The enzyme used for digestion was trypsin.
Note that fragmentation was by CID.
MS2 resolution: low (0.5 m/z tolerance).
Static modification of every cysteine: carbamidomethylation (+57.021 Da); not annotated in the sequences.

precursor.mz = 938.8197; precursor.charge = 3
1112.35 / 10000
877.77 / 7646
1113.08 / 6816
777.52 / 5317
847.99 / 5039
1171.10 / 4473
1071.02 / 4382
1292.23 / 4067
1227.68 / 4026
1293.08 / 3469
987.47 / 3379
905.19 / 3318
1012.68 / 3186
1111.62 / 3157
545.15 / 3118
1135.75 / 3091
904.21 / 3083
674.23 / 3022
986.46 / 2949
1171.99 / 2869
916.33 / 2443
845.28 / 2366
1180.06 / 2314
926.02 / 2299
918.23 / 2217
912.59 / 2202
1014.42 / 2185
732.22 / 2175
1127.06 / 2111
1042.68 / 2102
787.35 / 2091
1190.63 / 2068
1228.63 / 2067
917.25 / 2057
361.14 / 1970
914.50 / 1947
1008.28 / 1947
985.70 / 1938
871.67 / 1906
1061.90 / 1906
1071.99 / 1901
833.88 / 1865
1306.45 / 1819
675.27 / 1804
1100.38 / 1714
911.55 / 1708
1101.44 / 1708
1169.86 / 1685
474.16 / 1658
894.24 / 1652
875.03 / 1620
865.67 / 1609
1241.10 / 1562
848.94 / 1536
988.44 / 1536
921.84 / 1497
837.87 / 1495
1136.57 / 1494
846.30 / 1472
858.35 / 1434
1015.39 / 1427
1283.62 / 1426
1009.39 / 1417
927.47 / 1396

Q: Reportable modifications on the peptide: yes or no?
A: No modification to report.

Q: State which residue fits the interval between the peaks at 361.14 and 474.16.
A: The gap equals 113.02 and corresponds to leucine or isoleucine (L/I), which has a residue mass of 113.08.

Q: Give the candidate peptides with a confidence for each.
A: GYLTEQVNQDLPKEVLAELEALEGR (near certain)

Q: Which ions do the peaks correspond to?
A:
361.14  y3
474.16  y4
545.15  y5
674.23  y6
787.35  y7
916.33  y8
987.47  y9
1100.38  y10
777.52  y14^2
833.88  y15^2
1012.68  y18^2
1190.63  y21^2
1241.10  y22^2
865.67  y23^3
858.35  b15^2
914.50  b16^2
1014.42  b18^2
1071.02  b19^2
1135.75  b20^2
1171.10  b21^2
1227.68  b22^2
1292.23  b23^2
1061.90  y19^2 or b19-H2O^2
988.44  y9 iso1